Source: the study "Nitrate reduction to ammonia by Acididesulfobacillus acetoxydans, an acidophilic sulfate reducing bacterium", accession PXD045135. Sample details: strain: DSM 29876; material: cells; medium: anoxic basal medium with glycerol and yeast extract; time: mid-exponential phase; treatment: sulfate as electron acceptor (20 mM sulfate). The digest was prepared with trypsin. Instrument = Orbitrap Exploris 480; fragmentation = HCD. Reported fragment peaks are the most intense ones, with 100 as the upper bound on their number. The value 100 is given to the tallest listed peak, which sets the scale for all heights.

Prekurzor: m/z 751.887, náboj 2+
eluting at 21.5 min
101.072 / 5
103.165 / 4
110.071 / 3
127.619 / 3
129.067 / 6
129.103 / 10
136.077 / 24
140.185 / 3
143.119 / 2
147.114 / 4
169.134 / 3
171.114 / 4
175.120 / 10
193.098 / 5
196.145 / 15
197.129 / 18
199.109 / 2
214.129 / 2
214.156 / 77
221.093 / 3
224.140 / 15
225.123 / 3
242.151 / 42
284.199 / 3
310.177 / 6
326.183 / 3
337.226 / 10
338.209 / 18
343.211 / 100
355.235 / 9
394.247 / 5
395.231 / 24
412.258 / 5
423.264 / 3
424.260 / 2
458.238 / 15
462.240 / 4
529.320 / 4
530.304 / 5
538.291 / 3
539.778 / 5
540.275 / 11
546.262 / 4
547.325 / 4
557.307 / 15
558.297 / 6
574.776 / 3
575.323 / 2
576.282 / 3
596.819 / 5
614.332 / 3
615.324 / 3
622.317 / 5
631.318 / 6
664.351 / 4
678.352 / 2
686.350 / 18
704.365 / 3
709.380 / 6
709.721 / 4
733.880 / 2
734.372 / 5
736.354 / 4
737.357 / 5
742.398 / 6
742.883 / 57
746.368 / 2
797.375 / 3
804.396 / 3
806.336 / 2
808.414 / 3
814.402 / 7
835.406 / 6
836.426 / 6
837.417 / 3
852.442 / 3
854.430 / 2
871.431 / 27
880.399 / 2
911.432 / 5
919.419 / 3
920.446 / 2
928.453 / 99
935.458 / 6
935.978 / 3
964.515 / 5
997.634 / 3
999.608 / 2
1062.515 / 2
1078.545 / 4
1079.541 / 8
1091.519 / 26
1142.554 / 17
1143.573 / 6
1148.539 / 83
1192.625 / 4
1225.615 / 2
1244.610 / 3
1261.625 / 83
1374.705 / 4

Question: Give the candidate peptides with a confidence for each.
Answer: QILGYGGQEVDPAR
ID confidence: confident, 99%

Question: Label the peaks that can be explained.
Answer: {"101.072": "a1+", "136.077": "Y immonium", "143.119": "int(LG-CO)", "171.114": "int(LG)", "175.120": "y1+", "193.098": "int(GY-CO)", "214.156": "a2+", "221.093": "int(GY)", "224.140": "b2-H2O+", "225.123": "b2-NH3+", "242.151": "b2+", "284.199": "int(ILG)", "326.183": "y3-NH3+", "337.226": "b3-H2O+", "338.209": "b3-NH3+", "343.211": "y3+", "355.235": "b3+", "394.247": "b4-H2O+", "395.231": "b4-NH3+", "412.258": "b4+", "458.238": "y4+", "540.275": "y5-NH3+", "546.262": "y10++", "547.325": "a5+", "557.307": "y5+", "558.297": "b5-NH3+", "574.776": "y11++", "575.323": "b5+", "614.332": "b6-H2O+", "631.318": "y12++", "686.350": "y6+", "742.883": "precursor-H2O++", "797.375": "y7-NH3+", "814.402": "y7+", "871.431": "y8+", "911.432": "y9-NH3+", "928.453": "y9+", "1091.519": "y10+", "1142.554": "b11-H2O+", "1148.539": "y11+", "1261.625": "y12+", "1374.705": "y13+"}

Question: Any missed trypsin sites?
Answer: Zero.

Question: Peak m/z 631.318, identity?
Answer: m/z 631.318: y12++, the last 12 residues (LGYGGQEVDPAR), charge 2+.

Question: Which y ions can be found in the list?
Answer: y1, y3, y4, y5, y6, y7, y8, y9, y10, y11, y12 and y13.

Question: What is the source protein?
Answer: L-lactate permease (DEACI_1642, A0A8S0W7P4), residues 272 to 285.